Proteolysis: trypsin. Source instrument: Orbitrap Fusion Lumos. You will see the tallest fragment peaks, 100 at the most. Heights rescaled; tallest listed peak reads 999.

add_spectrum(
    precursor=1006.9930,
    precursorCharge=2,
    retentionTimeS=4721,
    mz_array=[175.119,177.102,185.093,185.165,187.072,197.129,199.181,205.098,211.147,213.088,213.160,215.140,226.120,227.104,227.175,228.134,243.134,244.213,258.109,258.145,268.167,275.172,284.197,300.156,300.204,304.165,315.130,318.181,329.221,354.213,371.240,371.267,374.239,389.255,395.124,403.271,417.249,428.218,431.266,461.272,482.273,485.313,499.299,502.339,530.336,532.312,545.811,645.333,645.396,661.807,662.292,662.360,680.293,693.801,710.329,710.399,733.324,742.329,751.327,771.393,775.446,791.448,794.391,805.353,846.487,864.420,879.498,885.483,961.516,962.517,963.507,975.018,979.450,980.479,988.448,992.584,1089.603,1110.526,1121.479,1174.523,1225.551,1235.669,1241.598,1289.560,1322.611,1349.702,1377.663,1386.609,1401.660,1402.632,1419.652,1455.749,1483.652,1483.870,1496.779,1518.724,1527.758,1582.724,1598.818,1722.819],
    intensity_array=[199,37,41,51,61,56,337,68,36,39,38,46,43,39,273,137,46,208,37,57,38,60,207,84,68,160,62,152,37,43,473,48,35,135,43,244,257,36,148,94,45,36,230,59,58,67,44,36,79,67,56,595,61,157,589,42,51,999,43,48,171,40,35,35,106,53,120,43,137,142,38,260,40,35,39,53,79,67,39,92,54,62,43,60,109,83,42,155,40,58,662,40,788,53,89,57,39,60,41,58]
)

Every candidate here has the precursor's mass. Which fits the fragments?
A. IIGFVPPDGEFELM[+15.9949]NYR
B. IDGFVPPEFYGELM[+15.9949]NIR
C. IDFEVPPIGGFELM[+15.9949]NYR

It is A, IIGFVPPDGEFELM[+15.9949]NYR.

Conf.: high, 99%
Peak annotations: 175.119 y1 | 988.448 y7 | 1174.523 y9 | 1289.560 y10 | 1386.609 y11 | 693.801 y11++ | 1483.652 y12 | 742.329 y12++ | 1582.724 y13 | 227.175 b2 | 284.197 b3 | 431.266 b4 | 530.336 b5 | 1110.526 y9-CH4SO | 1225.551 y10-CH4SO | 661.807 y11-CH4SO++ | 1419.652 y12-CH4SO | 710.329 y12-CH4SO++ | 733.324 y12-H2O++ | 1518.724 y13-CH4SO | 1722.819 y15-CH4SO | 199.181 a2 | 403.271 a4 | 502.339 a5 | 304.165 internal GFV | 318.181 internal IGF | 417.249 internal IGFV